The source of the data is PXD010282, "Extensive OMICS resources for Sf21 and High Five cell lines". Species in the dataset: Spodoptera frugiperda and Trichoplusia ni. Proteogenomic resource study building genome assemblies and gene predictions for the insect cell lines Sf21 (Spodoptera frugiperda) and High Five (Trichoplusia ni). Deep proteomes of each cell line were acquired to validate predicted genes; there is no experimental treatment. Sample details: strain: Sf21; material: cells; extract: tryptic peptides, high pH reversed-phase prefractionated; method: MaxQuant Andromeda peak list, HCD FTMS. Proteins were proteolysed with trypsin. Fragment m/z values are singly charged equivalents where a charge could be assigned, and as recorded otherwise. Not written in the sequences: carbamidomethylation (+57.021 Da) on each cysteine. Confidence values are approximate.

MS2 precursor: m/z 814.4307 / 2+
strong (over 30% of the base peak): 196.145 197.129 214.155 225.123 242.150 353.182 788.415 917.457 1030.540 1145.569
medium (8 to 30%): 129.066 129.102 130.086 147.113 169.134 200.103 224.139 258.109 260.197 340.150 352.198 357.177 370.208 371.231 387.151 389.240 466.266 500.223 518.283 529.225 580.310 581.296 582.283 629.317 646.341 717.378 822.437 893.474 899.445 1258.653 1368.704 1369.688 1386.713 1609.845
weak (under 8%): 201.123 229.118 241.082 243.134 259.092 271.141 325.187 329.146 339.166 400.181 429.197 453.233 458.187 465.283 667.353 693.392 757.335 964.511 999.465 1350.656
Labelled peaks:
  129.102 y1-H2O
  130.086 y1-NH3
  147.113 y1
  200.103 AQ internal
  201.123 LD-CO internal
  214.155 a2
  224.139 b2-H2O
  225.123 b2-NH3
  229.118 LD internal
  241.082 EE-H2O internal
  242.150 b2
  243.134 LE internal
  258.109 QE internal
  259.092 EE internal
  260.197 y2
  271.141 AAQ internal
  329.146 AQE internal
  352.198 b3-H2O
  353.182 b3-NH3
  357.177 QLD internal
  370.208 b3
  371.231 y3-H2O
  387.151 QEE internal
  389.240 y3
  400.181 EAAQ internal
  429.197 DLEA internal
  458.187 AQEE internal
  465.283 b4-H2O
  466.266 b4-NH3
  518.283 y4
  580.310 b5-H2O
  581.296 b5-NH3
  629.317 y5-NH3
  646.341 y5
  693.392 b6-H2O
  717.378 y6
  788.415 y7
  822.437 b7-H2O
  893.474 b8-H2O
  899.445 y8-H2O
  917.457 y8
  964.511 b9-H2O
  1030.540 y9
  1145.569 y10
  1258.653 y11
  1350.656 b12-H2O
  1368.704 y12-H2O
  1369.688 y12-NH3
  1386.713 y12
Peptide call: QIQLDLEAAQEEIK
Match confidence: almost certain
Monoisotopic mass: 1626.8465 Da
Mass error: +0.2 ppm
Bond coverage: 12 of 13
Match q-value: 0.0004
Precursor neutral mass: 1626.847 Da
Order not shown by the fragments: Q1-I2